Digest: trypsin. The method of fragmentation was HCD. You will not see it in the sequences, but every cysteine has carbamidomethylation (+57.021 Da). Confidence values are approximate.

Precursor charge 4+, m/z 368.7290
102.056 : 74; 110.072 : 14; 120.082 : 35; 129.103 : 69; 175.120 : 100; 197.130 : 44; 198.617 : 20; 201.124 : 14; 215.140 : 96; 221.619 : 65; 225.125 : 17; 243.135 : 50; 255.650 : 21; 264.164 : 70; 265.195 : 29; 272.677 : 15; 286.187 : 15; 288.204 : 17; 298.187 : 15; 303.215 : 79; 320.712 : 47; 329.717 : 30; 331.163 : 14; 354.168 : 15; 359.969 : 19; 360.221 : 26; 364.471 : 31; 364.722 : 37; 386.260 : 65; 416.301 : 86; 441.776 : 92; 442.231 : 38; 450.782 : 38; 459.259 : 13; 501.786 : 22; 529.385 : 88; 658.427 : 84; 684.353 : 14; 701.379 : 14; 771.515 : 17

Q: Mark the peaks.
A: y1 (175.120), y2 (303.215), y3 (416.301), y4 (529.385), y4++ (265.195), y5 (658.427), y5++ (329.717), y6 (771.515), y6++ (386.260), y7++ (450.782), b2++ (129.103), b4 (459.259), b6 (701.379), y2-NH3 (286.187), y5-H2O++ (320.712), y7-H2O++ (441.776), b4-NH3 (442.231), b4-NH3++ (221.619), b6-NH3 (684.353), p-NH3++++ (364.471), internal LE-CO (215.140), internal LE-H2O (225.125), internal LE (243.135), internal KSD (331.163), imm. E (102.056), p-NH3++++ iso1 (364.722)

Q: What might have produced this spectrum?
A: {"KKSDLEIELLKR": "very strong"}

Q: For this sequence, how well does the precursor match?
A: The computed m/z is 368.7265; the error is therefore +6.7 ppm.

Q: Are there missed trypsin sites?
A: Yes: after K1, K2 and K11 (3 in all).

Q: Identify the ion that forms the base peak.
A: The peak at m/z 175.120 is assigned to y1, which represents the last residue (R), charge 1+.